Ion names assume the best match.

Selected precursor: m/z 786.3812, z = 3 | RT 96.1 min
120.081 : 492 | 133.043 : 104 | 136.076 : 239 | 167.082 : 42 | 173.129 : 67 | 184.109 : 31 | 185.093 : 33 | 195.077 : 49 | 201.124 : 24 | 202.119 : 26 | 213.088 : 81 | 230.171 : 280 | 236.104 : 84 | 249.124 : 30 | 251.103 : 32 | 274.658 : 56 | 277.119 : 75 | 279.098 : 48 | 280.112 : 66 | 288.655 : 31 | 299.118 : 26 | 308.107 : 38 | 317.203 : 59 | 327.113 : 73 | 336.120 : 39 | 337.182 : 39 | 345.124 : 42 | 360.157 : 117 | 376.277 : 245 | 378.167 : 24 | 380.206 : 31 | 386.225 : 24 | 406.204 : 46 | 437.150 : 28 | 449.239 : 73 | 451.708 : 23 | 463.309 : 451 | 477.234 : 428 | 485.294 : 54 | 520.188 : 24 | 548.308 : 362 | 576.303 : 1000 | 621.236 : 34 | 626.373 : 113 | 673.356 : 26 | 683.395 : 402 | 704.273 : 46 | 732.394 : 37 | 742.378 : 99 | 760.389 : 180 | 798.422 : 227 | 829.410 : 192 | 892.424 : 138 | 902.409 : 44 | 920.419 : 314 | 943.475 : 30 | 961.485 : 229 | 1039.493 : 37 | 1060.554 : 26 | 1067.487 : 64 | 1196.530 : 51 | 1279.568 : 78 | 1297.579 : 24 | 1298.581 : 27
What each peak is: 576.30 is b3, 120.08 is immonium F, 463.31 is y2, 477.23 is b2, 683.40 is y4, 548.31 is a3, 920.42 is b6, 230.17 is whole tag, 376.28 is y1, 136.08 is immonium Y, 961.49 is y6, 798.42 is y5, 760.39 is b5, 892.42 is a6, 360.16 is internal-FET-H2O, 626.37 is y3, 133.04 is immonium C(cam), 742.38 is b5-H2O, 1279.57 is b9-H2O, 277.12 is internal-FE, 327.11 is internal-PSC(cam)-H2O, 449.24 is a2, 173.13 is internal-TV-CO, 280.11 is internal-C(cam)F-CO, 1067.49 is b7, 317.20 is b1, 1196.53 is b8, 279.10 is internal-YD, 902.41 is b6-H2O, 167.08 is internal-PS-H2O, 345.12 is internal-PSC(cam), 336.12 is internal-YDG, 308.11 is internal-C(cam)F, 1039.49 is a7, 732.39 is a5, 621.24 is internal-PSC(cam)FE, 185.09 is internal-PS, 251.10 is internal-YS, 943.48 is y6-H2O, 249.12 is internal-FE-CO, 437.15 is internal-C(cam)FE, 1298.58 is b9 iso1, 1060.55 is y7, 673.36 is b4, 378.17 is internal-FET, 201.12 is internal-TV, 1297.58 is b9
Interpretation: (tmt)-SC(cam)VPSC(cam)FETVYDGYSK(tmt)
Certainty: secure, 99%
Lower-ranked matches: none
Modifications: a TMT 6/10/11-plex tag on the N-terminus, carbamidomethylation on C2, carbamidomethylation on C6 and a TMT 6/10/11-plex tag on K16
Formula: C98[13C]8H159N21[15N]2O33S2
Calculated monoisotopic mass: 2356.1121 Da
Error: +4.1 ppm
Bonds covered: 15 of 15
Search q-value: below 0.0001
From protein: Ly-6/neurotoxin-like protein 1 (Lynx1, P0DP60)
Position in protein: 63-78
Species: Mus musculus
Measured neutral mass: 2356.122 Da

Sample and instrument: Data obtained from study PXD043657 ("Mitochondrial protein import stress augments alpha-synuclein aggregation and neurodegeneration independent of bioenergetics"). The material is from Mus musculus. Conditions of this sample: material: spinal cord, Triton X-100 insoluble fraction; extract: 0.5% Triton X-100 insoluble fraction. Protease: trypsin. The instrument was Orbitrap Fusion Lumos.